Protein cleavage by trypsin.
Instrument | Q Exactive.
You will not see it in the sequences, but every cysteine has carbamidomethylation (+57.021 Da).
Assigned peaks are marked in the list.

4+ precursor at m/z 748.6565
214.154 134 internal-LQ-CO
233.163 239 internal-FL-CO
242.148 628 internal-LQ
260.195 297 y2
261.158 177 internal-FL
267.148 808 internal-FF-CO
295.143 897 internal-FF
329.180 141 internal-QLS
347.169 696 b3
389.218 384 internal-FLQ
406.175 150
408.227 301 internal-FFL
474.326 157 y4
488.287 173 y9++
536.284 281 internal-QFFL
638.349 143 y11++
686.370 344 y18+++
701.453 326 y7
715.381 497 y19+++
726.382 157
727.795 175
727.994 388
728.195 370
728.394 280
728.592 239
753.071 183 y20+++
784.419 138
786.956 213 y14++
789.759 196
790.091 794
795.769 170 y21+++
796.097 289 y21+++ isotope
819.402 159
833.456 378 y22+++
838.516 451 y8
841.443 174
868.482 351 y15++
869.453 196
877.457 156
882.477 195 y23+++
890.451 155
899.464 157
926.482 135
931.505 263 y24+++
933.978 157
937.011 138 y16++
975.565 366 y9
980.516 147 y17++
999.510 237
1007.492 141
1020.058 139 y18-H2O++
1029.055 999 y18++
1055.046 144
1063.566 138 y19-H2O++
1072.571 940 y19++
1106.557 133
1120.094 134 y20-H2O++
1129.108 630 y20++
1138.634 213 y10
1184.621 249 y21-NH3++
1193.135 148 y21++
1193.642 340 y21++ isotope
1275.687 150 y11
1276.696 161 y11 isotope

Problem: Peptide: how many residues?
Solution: 26 residues long.

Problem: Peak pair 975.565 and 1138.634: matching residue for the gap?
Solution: A residue mass of 163.063, that of tyrosine (Y), matches the observed gap of 163.069.

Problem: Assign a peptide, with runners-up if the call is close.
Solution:
  AQFFLQLSPSHYALLHYHHGAVTLLK, 99%

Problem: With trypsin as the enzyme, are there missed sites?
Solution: No missed sites.

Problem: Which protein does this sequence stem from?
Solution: ER membrane protein complex subunit 1 (Emc1, Q8C7X2), residues 290 to 315.